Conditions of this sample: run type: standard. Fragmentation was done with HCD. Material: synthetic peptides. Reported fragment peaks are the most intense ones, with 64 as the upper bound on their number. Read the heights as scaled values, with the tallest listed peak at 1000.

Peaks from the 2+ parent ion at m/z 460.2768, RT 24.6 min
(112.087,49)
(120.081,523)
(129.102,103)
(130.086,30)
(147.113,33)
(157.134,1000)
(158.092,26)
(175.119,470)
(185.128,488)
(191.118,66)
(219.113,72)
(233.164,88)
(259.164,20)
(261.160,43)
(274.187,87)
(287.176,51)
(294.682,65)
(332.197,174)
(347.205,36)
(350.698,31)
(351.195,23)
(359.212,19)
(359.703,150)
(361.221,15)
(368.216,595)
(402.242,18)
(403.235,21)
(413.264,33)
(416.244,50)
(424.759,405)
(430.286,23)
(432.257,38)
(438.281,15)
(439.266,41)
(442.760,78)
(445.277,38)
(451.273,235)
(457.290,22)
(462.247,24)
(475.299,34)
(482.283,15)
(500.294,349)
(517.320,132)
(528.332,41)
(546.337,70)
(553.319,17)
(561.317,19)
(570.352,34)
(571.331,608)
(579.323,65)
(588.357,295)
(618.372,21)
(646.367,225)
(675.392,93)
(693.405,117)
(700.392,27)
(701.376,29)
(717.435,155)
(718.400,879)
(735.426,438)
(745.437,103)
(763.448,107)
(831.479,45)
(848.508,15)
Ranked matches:
* ALFASRVR - 99%
Molecular formula: C41H70N14O10; Error: -1.0 ppm; Precursor neutral mass: 918.539 Da; Stretches of unproven order: none
Fragment matches:
y1	175.119
y2	274.187
y3	430.286
y4	517.320
y4^2	259.164
y5	588.357
y5^2	294.682
y6	735.426
y6^2	368.216
y7	848.508
y7^2	424.759
b2	185.128
b3	332.197
b4	403.235
b6	646.367
b7	745.437
y1-17	158.092
y3-17	413.264
y4-17	500.294
y5-18	570.352
y5-17	571.331
y6-17	718.400
y6-18^2	359.212
y6-17^2	359.703
y7-17	831.479
y7-17^2	416.244
a2	157.134
a6	618.372
a7	717.435
prec-18^2	451.273
internal-FA-28	191.118
internal-FA	219.113
internal-LF-28	233.164
internal-LF	261.160
internal-FASR	462.247
immonium R-17	112.087
immonium F	120.081